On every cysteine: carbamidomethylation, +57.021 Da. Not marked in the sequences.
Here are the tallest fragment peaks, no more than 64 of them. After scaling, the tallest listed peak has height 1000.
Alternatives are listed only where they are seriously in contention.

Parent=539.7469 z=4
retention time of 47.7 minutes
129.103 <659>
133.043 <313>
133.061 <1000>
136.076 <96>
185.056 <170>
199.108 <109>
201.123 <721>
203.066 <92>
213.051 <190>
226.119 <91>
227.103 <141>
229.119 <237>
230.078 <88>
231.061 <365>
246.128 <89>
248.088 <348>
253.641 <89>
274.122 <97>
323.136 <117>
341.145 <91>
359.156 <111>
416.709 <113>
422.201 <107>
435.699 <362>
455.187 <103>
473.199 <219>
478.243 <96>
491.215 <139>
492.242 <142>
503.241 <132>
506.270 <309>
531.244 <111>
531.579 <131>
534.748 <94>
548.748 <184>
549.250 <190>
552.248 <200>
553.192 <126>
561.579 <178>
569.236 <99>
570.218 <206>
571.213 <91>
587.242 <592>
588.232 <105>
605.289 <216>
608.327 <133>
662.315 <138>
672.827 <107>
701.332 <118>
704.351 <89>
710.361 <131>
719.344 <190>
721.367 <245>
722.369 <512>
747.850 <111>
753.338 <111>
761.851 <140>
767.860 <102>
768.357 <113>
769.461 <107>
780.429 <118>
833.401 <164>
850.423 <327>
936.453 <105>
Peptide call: DDKNNPESVTREHCLIDN (confidence 90%)
Modifications: only the fixed ones
Calculated monoisotopic mass: 2154.9600 Da
Intensity explained: 35%
Cleavages seen: 8 of 17
Observed mass: 2154.958 Da
Peak labels: 133.061 [y1]; 248.088 [y2]; 231.061 [b2]; 359.156 [b3]; 473.199 [b4]; 587.242 [b5]; 761.851 [b13++]; 561.579 [b14+++]; 230.078 [y2-H2O]; 753.338 [y6-H2O]; 213.051 [b2-H2O]; 341.145 [b3-H2O]; 455.187 [b4-H2O]; 569.236 [b5-H2O]; 570.218 [b5-NH3]; 491.215 [b9-H2O++]; 203.066 [a2]; 133.043 [Imm-C(cam)]

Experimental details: Cleavage enzyme: Asp-N. The instrument was Orbitrap Exploris 480, and the fragmentation method was HCD.